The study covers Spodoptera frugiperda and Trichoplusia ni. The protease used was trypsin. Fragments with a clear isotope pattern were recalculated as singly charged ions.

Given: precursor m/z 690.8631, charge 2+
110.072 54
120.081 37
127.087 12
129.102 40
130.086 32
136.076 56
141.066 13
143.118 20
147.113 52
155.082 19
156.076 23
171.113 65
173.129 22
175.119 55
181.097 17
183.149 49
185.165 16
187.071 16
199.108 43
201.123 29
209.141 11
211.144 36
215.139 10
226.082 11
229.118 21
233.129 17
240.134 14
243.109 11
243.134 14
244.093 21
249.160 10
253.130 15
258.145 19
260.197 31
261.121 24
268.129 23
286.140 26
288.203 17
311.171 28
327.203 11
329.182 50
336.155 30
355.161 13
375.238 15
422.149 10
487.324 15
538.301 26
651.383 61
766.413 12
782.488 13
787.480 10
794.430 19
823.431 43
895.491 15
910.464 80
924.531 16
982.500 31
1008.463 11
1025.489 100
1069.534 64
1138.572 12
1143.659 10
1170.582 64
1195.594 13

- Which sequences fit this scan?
  LPTSSTC[+57.0215]FNLLK
P(correct): 99%

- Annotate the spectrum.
  120.081 immonium F; 129.102 y1-H2O; 130.086 y1-NH3; 147.113 y1; 183.149 a2; 211.144 b2; 260.197 y2; 268.129 int. PTS-H2O; 286.140 int. PTS; 422.149 int. C[+57.0215]FN; 487.324 y4; 794.430 y6; 982.500 y8; 1069.534 y9; 1170.582 y10

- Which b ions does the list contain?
  b2.

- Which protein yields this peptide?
  Ubiquitin-protein ligase E3B (SFRICE_009608, A0A2H1VCW6, Spodoptera frugiperda), residues 1043 to 1054 (other genes whose proteins hold it: 2).

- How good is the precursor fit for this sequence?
  m/z calculated: 690.8632. Resulting error: -0.2 ppm.

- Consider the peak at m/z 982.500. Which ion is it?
  The ion at m/z 982.500 is y8, corresponding to the last 8 residues (STCFNLLK), charge 1+.